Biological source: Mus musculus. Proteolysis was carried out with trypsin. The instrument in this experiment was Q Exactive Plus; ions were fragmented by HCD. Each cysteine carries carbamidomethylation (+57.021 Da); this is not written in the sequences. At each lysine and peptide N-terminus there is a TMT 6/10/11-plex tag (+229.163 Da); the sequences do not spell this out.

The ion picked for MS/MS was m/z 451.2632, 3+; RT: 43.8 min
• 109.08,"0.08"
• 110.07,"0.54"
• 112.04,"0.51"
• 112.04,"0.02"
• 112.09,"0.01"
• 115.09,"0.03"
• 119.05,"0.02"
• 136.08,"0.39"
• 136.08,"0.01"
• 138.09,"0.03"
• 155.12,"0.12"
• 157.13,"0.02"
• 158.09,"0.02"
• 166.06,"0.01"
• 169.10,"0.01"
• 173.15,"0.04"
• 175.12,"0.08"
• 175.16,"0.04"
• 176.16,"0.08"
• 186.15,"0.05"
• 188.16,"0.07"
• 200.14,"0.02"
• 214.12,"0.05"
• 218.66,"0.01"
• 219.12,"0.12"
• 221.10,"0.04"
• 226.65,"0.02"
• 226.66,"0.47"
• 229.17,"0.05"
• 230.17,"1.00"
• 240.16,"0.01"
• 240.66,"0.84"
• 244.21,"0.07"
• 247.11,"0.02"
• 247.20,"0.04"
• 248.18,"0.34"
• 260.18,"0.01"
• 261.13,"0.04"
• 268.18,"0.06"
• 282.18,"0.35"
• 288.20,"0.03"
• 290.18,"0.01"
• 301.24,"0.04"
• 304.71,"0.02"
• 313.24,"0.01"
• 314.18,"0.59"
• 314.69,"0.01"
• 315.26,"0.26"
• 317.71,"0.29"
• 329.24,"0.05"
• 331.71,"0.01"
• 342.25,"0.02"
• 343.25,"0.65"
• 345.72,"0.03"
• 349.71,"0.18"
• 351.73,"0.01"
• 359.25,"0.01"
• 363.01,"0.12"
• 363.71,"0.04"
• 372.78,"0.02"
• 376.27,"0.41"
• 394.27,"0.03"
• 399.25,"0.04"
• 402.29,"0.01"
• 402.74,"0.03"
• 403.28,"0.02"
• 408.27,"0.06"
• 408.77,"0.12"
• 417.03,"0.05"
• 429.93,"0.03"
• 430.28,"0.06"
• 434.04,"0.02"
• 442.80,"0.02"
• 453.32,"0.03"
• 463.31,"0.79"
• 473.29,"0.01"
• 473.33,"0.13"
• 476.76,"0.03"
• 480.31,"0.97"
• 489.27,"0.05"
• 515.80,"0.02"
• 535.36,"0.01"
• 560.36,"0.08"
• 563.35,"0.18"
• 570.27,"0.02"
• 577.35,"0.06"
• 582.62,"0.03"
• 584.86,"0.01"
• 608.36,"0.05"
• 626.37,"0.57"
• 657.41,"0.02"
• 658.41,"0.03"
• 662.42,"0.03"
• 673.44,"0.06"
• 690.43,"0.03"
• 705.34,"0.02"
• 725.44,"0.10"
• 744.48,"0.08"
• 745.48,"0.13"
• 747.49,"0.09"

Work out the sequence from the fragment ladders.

The uncharged mass of the precursor at m/z 451.2632 (3+) is 1350.768 Da.

With water plus a proton (19.018) as the starting point, the y ladder from the C-terminus reads:
y1 376.27: +357.25 = K(+229.16)
y2 463.31: +87.04 = S
y3 626.37: +163.06 = Y
y4 725.44: +99.07 = V
Last y ion to MH+: 626.34 = unidentified residues

b ladder, read from the N-terminal end, beginning with a proton (1.007):
b1 343.25: +342.24 = L/I with the terminal +229.16
b2 480.31: +137.06 = H

Joining the ladders at b 480.31 and y 725.44: 147.03 = M(+15.99)

IHM(+15.99)VYSK, calculated mass 1350.774 Da, is the peptide that was matched. Note that the steps do not separate L from I.

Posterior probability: 99%
Identified fragments: 376.27 y1+, 463.31 y2+, 626.37 y3+, 725.44 y4+, 343.25 b1+, 480.31 b2+, 240.66 b2++, 314.18 b3++, 363.71 b4++, 359.25 y1-NH3+, 608.36 y3-H2O+, 563.35 b3-CH4SO+, 662.42 b4-CH4SO+, 315.26 a1+, 429.93 precursor-CH4SO+++, 219.12 internal-M(+15.99)V-CO, 247.11 internal-M(+15.99)V, 110.07 immonium H, 136.08 immonium Y, 230.17 tag ion